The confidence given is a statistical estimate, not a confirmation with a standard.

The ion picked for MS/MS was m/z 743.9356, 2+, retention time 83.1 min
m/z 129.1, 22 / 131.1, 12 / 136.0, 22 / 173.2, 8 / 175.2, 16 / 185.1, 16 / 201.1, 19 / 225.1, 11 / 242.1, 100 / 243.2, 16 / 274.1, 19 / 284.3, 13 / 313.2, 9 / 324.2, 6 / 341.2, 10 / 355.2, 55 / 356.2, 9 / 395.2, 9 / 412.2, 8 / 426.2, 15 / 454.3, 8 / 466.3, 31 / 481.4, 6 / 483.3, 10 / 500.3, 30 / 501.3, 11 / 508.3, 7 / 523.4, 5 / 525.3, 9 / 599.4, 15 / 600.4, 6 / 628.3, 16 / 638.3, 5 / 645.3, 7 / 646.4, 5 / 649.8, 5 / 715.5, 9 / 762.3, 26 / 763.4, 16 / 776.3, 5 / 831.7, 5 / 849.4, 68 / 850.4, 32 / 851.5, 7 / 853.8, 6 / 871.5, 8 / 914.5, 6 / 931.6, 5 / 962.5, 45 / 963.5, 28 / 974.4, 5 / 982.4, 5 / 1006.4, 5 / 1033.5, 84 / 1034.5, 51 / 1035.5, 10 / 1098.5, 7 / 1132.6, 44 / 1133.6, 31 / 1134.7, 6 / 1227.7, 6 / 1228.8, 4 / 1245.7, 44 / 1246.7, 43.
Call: IQLVALSYVPEVR
Confidence: 0.99
Also possible: none found
Modifications: none | Monoisotopic mass: 1485.8555 Da | Precursor mass error: +0.8 ppm | Observed mass: 1485.857 Da | Order not shown by the fragments: I1-Q2, P10-E11
Peaks accounted for:
- 175.2: y1+
- 274.1: y2+
- 500.3: y4+
- 599.4: y5+
- 762.3: y6+
- 849.4: y7+
- 962.5: y8+
- 1033.5: y9+
- 1132.6: y10+
- 1245.7: y11+
- 242.1: b2+
- 355.2: b3+
- 454.3: b4+
- 525.3: b5+
- 638.3: b6+
- 483.3: y4-NH3+
- 1227.7: y11-H2O+
- 225.1: b2-NH3+
- 508.3: b5-NH3+
- 871.5: b8-NH3+
- 426.2: a4+
- 136.0: imm Y
- 356.2: b3+ isotope
- 501.3: y4+ isotope
- 600.4: y5+ isotope
- 763.4: y6+ isotope
- 850.4: y7+ isotope
- 963.5: y8+ isotope
- 1034.5: y9+ isotope
- 1133.6: y10+ isotope
- 1228.8: y11-H2O+ isotope
- 1246.7: y11+ isotope

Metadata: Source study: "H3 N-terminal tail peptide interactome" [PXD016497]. Sample from Xenopus laevis. Experimental condition: material: egg extract; extract: biotinylated H3.3 N-terminal tail peptide pull-down, streptavidin beads. Peptides were generated by digestion with trypsin. Note that the data were acquired on Orbitrap Fusion with HCD fragmentation. Expect fragment mass errors of up to 0.5 m/z.